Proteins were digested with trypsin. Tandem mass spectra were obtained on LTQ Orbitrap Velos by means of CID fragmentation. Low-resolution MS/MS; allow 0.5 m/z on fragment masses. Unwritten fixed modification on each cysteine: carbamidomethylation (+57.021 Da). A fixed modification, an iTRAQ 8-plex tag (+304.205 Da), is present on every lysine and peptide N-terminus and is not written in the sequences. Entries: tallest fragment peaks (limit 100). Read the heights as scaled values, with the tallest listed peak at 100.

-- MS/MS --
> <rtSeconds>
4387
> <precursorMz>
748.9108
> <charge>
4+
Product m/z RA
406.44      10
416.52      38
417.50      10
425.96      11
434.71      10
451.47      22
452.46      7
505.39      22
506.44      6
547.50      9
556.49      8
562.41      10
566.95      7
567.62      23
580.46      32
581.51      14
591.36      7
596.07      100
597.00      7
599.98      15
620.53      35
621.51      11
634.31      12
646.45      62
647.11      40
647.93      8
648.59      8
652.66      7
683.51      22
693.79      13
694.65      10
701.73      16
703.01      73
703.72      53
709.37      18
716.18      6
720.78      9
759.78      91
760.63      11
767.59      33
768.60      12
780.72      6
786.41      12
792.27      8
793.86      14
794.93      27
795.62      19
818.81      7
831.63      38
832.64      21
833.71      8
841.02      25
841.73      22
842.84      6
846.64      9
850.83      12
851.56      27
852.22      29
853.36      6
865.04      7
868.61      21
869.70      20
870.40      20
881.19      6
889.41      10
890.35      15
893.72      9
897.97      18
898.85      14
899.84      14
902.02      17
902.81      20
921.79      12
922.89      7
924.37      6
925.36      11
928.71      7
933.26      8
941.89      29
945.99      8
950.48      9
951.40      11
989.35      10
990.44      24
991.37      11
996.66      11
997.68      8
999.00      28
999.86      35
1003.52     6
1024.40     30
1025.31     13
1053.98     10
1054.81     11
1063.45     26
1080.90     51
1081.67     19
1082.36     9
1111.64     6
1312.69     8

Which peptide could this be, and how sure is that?
1) TVDFTQDSNYLLTGGQDKLLR (0.99)

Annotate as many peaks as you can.
596.07 = y8++ | 759.78 = y11++ | 703.01 = y10++ | 646.45 = y9++ | 1080.90 = b17++ | 620.53 = b3 | 767.59 = b4 | 941.89 = y14++ | 851.56 = b12++ | 794.93 = b11++ | 1063.45 = y16++ | 505.39 = b2 | 868.61 = b5 | 902.02 = b13++ | 768.60 = b4 13C | 996.66 = b6 | 621.51 = b3 13C | 406.44 = b1 | 1312.69 = b9 | 997.68 = b6 13C | 1111.64 = b7 | 506.44 = b2 13C

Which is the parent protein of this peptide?
Serine-threonine kinase receptor-associated protein (Strap, Q5XIG8, Rattus norvegicus), residues 105 to 125; the same sequence is also encoded elsewhere (other genes: 1).

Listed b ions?
b1, b2, b3, b4, b5, b6, b7, b9, b11, b12, b13 and b17.

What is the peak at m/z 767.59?
The ion b4 gives the peak at m/z 767.59; it corresponds to the first 4 residues (TVDF), charge 1+.

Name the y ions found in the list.
y8, y9, y10, y11, y14 and y16.